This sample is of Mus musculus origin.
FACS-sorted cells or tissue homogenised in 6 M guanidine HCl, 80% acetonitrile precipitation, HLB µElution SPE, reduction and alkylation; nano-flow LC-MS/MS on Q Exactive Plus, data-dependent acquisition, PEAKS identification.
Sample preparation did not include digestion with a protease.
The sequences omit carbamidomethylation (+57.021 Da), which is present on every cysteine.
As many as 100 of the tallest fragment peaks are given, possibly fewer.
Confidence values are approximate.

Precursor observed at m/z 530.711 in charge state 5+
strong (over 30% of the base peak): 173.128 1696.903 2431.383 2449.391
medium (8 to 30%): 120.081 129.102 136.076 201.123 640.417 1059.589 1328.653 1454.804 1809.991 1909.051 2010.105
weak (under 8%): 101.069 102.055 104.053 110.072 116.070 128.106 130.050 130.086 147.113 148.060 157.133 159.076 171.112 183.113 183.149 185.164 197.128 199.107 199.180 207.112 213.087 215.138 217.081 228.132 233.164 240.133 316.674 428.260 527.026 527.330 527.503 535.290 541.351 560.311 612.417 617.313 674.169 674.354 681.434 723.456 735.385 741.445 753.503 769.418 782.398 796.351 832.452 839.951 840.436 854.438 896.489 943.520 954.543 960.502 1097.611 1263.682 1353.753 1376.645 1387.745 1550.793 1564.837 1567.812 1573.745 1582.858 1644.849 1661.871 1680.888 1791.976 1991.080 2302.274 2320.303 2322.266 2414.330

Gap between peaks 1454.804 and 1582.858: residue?
Gap of 128.054 observed, consistent with residue mass 128.059 for glutamine (Q).

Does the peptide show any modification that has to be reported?
Modifications to report: none.

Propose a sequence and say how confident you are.
SIARVLTVINQTQKENLRKFYK
Probability: 0.99

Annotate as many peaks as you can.
102.06 -> Imm-E, 120.08 -> Imm-F, 129.10 -> y1-H2O, 130.09 -> y1-NH3, 136.08 -> Imm-Y, 147.11 -> y1, 173.13 -> a2, 183.11 -> b2-H2O, 197.13 -> LT-H2O internal, 201.12 -> b2, 215.14 -> LT internal, 228.13 -> IN internal, 428.26 -> b4, 527.33 -> b5, 612.42 -> a6, 640.42 -> b6, 723.46 -> b7-H2O, 741.45 -> y5, 839.95 -> y13-H2O(2+), 840.44 -> y13-NH3(2+), 896.49 -> y14-H2O(2+), 1097.61 -> y8, 1353.75 -> y10, 1454.80 -> y11, 1564.84 -> y12-H2O, 1582.86 -> y12, 1696.90 -> y13, 1791.98 -> y14-H2O, 1809.99 -> y14, 1909.05 -> b17, 2010.11 -> y16, 2431.38 -> y20-H2O, 2449.39 -> y20

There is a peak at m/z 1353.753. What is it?
Ion y10 is the peak at m/z 1353.753: the last 10 residues (QKENLRKFYK), charge 1+.

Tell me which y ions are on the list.
y1, y5, y8, y10, y11, y12, y13, y14, y16 and y20.

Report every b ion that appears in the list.
b2, b4, b5, b6 and b17.

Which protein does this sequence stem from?
Large ribosomal subunit protein uL29 (Rpl35, Q6ZWV7), residues 53 to 74.